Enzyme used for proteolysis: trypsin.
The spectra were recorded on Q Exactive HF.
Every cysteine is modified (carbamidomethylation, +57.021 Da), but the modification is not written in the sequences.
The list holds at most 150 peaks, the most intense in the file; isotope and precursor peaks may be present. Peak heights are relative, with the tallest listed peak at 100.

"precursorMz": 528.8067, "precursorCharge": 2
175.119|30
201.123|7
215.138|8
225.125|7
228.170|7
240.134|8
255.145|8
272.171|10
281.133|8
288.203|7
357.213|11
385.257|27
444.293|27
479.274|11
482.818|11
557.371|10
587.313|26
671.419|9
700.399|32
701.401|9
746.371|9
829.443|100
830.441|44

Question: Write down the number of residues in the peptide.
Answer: 9 residues in total.

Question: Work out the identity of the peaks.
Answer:
y1 +R 175.119
y2 +P 272.171
y3 +L 385.257
y5 +SD 587.313
y6 +L 700.399
y7 +E 829.443
y8(2+) +K 479.274
b2 +VK 228.170
b3 +E 357.213
y2-NH3 255.145
int(LS) 201.123
y6 isotope 701.401
y7 isotope 830.441

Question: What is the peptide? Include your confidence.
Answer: VKELSDLPR
Match confidence: 99%

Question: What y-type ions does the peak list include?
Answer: y1, y2, y3, y5, y6, y7 and y8.

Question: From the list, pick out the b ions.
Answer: b2 and b3.

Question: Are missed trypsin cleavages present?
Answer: The number of missed sites is 1: after K2.

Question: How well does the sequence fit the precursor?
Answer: Using the theoretical m/z of 528.8060, one obtains an error of +1.3 ppm.